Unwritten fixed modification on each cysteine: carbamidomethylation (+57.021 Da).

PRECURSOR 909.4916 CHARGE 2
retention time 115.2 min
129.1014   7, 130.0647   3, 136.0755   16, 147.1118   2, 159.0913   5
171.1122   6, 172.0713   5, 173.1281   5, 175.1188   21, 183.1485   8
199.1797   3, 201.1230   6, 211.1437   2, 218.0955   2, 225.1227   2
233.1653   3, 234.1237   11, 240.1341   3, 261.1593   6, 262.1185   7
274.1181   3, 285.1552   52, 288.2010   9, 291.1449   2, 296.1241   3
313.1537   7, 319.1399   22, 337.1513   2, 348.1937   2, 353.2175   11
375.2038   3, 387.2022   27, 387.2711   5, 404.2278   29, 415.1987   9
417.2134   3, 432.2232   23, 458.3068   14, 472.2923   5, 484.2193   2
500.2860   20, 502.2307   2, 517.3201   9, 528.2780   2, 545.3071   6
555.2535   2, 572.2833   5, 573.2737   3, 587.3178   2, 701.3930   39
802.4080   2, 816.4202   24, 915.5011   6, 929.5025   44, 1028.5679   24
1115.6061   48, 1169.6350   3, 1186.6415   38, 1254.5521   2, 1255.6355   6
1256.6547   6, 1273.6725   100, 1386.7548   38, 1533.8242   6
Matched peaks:
m/z 175.1188: y1
m/z 288.2010: y2
m/z 387.2711: y3
m/z 458.3068: y4
m/z 701.3930: y6
m/z 816.4202: y7
m/z 929.5025: y8
m/z 1028.5679: y9
m/z 1115.6061: y10
m/z 1186.6415: y11
m/z 1273.6725: y12
m/z 1386.7548: y13
m/z 1533.8242: y14
m/z 171.1122: b2
m/z 285.1552: b3
m/z 432.2232: b4
m/z 545.3071: b5
m/z 1256.6547: y12-17
m/z 415.1987: b4-17
m/z 528.2780: b5-17
m/z 404.2278: a4
m/z 172.0713: internal GN
m/z 173.1281: internal LS-28
m/z 201.1230: internal LS
m/z 233.1653: internal FL-28
m/z 234.1237: internal NF-28
m/z 261.1593: internal FL
m/z 262.1185: internal NF
m/z 319.1399: internal GNF
m/z 348.1937: internal FLS
m/z 375.2038: internal NFL
Proposed peptides:
1. LGNFLSASVLDNEAVLR (0.99)
Mods: none; Molecular formula: C80H132N22O26; Calculated mass: 1816.9683 Da; Precursor error: +0.2 ppm; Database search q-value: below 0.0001; From protein: glutamate synthase (ferredoxin) (LOC548016, I1N8S9); Location: 539-555; Measured neutral mass: 1816.969 Da

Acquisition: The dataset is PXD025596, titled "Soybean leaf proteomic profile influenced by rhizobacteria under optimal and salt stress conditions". Organism: Glycine max. Conditions of this sample: material: leaf; setting: growth chamber, vermiculite; time: 28 days after planting. Proteins were digested with trypsin. The instrument was Q Exactive HF.